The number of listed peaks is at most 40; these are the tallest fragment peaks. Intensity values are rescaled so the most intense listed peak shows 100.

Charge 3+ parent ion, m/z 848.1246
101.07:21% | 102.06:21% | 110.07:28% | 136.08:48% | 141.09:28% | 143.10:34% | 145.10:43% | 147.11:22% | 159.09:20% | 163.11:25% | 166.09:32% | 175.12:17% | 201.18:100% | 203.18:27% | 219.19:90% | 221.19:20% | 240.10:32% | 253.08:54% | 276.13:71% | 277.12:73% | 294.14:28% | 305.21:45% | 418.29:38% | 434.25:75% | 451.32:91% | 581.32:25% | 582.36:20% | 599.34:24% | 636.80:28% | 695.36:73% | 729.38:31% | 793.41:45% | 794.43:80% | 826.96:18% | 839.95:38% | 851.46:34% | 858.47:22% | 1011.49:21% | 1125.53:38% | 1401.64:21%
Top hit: (itraq8)-K(itraq8)MEAEMEQVFEMK(itraq8)
Match confidence: strong, 90%
Modifications: an iTRAQ 8-plex tag on the N-terminus, an iTRAQ 8-plex tag on K1 and an iTRAQ 8-plex tag on K13
Error: +4.3 ppm
Explained intensity: 17%
Protein match: Septin (C7M84_019190, A0A3R7PEA4)
Residues: 302-314
Precursor neutral mass: 2541.352 Da
Assignments: 451.32 (y1+); 793.41 (b8++); 729.38 (b7++); 599.34 (b5++); 858.47 (y4+); 102.06 (imm. E); 101.07 (imm. Q); 582.36 (y2+)

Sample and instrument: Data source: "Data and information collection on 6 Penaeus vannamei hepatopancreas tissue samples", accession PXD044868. Sample origin: Penaeus vannamei. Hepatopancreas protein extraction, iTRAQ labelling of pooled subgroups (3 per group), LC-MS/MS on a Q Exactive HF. Conditions of this sample: material: hepatopancreas; treatment: white spot syndrome virus infection; time: 12 h post infection. The protein sample was treated with trypsin for digestion. Source instrument: Q Exactive HF.